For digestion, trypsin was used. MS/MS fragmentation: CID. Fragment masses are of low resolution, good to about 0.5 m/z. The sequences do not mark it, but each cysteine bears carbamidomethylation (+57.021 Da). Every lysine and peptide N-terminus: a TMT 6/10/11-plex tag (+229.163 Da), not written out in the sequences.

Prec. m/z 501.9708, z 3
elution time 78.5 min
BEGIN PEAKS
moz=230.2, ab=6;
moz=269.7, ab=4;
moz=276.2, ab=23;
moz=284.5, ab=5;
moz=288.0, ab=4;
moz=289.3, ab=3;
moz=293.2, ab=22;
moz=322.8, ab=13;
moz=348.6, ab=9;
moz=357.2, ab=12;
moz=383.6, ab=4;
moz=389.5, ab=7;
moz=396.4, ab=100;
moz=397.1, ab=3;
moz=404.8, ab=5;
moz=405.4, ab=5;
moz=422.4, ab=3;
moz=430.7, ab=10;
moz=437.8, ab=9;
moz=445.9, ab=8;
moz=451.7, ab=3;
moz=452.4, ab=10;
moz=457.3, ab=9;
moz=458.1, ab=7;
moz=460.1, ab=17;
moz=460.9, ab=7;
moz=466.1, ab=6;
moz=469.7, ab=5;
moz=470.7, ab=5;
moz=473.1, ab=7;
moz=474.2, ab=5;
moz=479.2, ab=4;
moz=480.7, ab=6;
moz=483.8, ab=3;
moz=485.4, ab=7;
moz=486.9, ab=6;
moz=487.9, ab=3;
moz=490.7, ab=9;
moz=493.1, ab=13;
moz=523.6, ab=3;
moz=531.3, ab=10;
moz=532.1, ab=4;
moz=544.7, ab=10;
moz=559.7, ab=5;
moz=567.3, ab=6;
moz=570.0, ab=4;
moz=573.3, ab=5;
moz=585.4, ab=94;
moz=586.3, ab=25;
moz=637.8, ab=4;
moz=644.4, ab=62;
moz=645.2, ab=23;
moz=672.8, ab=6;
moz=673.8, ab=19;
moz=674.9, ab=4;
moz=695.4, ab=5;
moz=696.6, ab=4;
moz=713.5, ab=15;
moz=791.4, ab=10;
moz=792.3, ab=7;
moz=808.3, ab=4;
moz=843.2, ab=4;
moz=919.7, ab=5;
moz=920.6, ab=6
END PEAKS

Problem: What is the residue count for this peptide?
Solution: It contains 11 residues.

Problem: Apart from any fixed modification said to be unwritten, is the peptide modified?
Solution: No reportable modification.

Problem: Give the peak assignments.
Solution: 585.4 y(5); 293.2 y(5)(2+); 713.5 y(6); 357.2 y(6)(2+); 430.7 y(7)(2+); 531.3 b(3); 644.4 b(4); 322.8 b(4)(2+); 791.4 b(5); 396.4 b(5)(2+); 919.7 b(6); 460.1 b(6)(2+); 586.3 y(5)+i; 645.2 b(4)+i; 792.3 b(5)+i

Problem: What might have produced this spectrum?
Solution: VAMLFQPTVLR
Chance of being right: 99%

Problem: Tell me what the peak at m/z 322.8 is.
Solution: Assignment for m/z 322.8: b(4)(2+), i.e. the first 4 residues (VAML), charge 2+.